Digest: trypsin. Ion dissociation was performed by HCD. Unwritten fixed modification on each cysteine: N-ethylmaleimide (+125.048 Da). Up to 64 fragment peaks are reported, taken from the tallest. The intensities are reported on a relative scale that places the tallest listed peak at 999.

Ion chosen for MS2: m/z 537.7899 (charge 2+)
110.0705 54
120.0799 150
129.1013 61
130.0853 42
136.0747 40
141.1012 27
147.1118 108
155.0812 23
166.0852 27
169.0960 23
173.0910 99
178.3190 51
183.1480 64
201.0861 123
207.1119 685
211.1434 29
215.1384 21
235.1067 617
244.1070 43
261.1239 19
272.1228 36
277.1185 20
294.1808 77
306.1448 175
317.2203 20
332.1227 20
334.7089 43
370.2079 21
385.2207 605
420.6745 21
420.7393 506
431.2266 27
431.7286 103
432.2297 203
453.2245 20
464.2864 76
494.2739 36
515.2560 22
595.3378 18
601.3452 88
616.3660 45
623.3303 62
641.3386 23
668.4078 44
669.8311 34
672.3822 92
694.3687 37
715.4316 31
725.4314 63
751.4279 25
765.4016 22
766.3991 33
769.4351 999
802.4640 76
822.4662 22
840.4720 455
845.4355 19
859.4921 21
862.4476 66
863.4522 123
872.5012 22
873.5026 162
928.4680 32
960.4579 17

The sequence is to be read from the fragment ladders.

The precursor appears at m/z 537.7899 with charge 2+; its neutral mass is 1073.565 Da.

y series | from C-terminus | start H2O + H+ (19.018):
y1 147.1118: +128.0940 = K
y3 317.2203: +170.1085 = a gap that fits A + V, or G + L/I (order open)
y4 464.2864: +147.0661 = F
y5 601.3452: +137.0588 = H
y6 672.3822: +71.0370 = A
y7 769.4351: +97.0529 = P
y8 840.4720: +71.0369 = A
From the end of the y ladder to the whole peptide (MH+): 234.10 = a gap that fits A + Y, or F + S, or H + P (order open)

b series, N-terminal end first, starting from the mass of a proton (1.007):
b2 235.1067: +234.0994 = a gap that fits A + Y, or F + S, or H + P (order open)
b3 306.1448: +71.0381 = A
b 928.4680: +622.3232 = an open gap
What is left from the last b ion to MH+ less water: 128.09 = K

Result: [234.0994]APAHF[170.1085]K, incomplete where a mass is shown.

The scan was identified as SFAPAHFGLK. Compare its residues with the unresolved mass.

- SF: calculated 234.100, observed 234.0994
- GL: calculated 170.106, observed 170.1085
Peptide mass: 1073.566 Da (calculated).

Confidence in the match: confident, 99%
Peak annotations: 147.11 y1, 317.22 y3, 464.29 y4, 601.35 y5, 672.38 y6, 769.44 y7, 385.22 y7^2, 840.47 y8, 420.74 y8^2, 494.27 y9^2, 235.11 b2, 306.14 b3, 928.47 b9, 129.10 y1-18, 130.09 y1-17, 207.11 a2, 141.10 internal-AP-28, 169.10 internal-AP, 453.22 internal-PAHF, 623.33 internal-PAHFGL, 110.07 imm H, 120.08 imm F